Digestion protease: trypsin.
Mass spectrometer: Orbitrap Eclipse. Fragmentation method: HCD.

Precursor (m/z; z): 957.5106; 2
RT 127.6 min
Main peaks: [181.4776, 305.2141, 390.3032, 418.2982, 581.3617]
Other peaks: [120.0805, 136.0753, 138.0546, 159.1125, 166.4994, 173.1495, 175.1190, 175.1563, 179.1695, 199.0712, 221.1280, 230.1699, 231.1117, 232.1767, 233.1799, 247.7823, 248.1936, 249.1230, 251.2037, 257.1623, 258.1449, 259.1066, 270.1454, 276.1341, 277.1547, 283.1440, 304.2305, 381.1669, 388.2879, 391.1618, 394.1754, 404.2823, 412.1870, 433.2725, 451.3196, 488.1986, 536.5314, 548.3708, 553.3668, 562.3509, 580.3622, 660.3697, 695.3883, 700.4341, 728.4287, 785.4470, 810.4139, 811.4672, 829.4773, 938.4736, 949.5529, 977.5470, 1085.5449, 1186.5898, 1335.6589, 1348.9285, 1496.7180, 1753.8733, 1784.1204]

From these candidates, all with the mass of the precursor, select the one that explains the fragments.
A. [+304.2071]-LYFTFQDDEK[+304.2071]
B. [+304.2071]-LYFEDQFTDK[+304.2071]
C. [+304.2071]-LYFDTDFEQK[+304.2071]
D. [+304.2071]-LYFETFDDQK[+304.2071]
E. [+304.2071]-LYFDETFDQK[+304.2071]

Answer: A, [+304.2071]-LYFTFQDDEK[+304.2071].

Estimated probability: 99%
Explained peaks: 120.0805: Imm-F | 136.0753: Imm-Y | 221.1280: internal FT-28 | 231.1117: internal FT-18 | 249.1230: internal FT | 276.1341: internal FQ | 305.2141: cleaved tag | 390.3032: a1 | 391.1618: internal FQD | 394.1754: internal YFT-18 | 412.1870: internal YFT | 418.2982: b1 | 451.3196: y1 | 553.3668: a2 | 562.3509: y2-18 | 580.3622: y2 | 581.3617: b2 | 695.3883: y3 | 700.4341: a3 | 728.4287: b3 | 810.4139: y4 | 811.4672: b4-18 | 829.4773: b4 | 938.4736: y5 | 1085.5449: y6 | 1186.5898: y7 | 1496.7180: y9